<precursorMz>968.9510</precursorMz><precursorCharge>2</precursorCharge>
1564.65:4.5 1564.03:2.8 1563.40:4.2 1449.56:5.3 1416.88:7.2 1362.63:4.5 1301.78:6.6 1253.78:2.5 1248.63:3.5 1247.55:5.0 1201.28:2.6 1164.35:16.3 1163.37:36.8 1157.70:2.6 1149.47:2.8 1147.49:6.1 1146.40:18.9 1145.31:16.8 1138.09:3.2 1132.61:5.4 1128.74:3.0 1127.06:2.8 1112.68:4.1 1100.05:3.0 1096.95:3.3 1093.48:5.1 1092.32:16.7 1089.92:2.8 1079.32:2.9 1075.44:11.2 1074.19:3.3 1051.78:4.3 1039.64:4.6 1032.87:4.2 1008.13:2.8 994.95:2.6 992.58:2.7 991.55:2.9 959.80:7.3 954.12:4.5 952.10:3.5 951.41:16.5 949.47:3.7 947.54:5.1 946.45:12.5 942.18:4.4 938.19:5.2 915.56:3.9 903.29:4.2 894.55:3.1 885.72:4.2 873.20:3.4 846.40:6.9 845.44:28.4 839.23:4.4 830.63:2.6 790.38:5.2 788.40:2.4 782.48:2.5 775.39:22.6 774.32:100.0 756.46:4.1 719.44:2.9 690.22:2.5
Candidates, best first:
1. FIINSDDWTAPGVDDSGK | 0.99
Mods: none
Formula: C85H125N21O31
Intensity explained: 66%
Bonds covered: 7 of 17
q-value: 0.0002
Observed mass: 1935.887 Da
Order not fixed by the main ion series: F1-N4, P11-K18
Explained peaks:
m/z 774.32: y8
m/z 845.44: y9
m/z 946.45: y10
m/z 1132.61: y11
m/z 1247.55: y12
m/z 1362.63: y13
m/z 1449.56: y14
m/z 690.22: b6
m/z 991.55: b8
m/z 1092.32: b9
m/z 1163.37: b10
m/z 788.40: b7-NH3
m/z 1075.44: b9-NH3
m/z 1145.31: b10-H2O
m/z 1146.40: b10-NH3
m/z 775.39: y8 isotope
m/z 846.40: y9 isotope
m/z 947.54: y10 isotope
m/z 1093.48: b9 isotope
m/z 1147.49: b10-NH3 isotope
m/z 1164.35: b10 isotope
m/z 1248.63: y12 isotope

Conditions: Organisms in this study: Bathymodiolus thermophilus and Bathymodiolus azoricus. Experimental condition: material: gill tissue. The proteins underwent trypsin digestion. Fragment masses are of low resolution, good to about 0.5 m/z.